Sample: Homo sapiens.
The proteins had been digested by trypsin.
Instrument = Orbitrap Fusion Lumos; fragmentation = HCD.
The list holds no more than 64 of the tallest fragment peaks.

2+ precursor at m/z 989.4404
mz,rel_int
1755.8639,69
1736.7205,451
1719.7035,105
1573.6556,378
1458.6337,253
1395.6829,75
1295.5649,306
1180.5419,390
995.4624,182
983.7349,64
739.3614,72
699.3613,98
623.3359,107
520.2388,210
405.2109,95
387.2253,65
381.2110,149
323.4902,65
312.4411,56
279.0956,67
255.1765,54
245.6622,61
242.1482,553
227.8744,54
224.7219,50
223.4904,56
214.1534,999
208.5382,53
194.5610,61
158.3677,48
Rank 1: [Carbamidomethyl]-ALYDYDGQEQDELSFK (moderate, 65%)
Matched peaks: 214.1534 is a2 | 242.1482 is b2 | 279.0956 is YD internal | 381.2110 is y3 | 405.2109 is b3 | 520.2388 is b4 | 623.3359 is y5 | 995.4624 is y8 | 1180.5419 is y10 | 1295.5649 is y11 | 1458.6337 is y12 | 1573.6556 is y13 | 1719.7035 is y14-NH3 | 1736.7205 is y14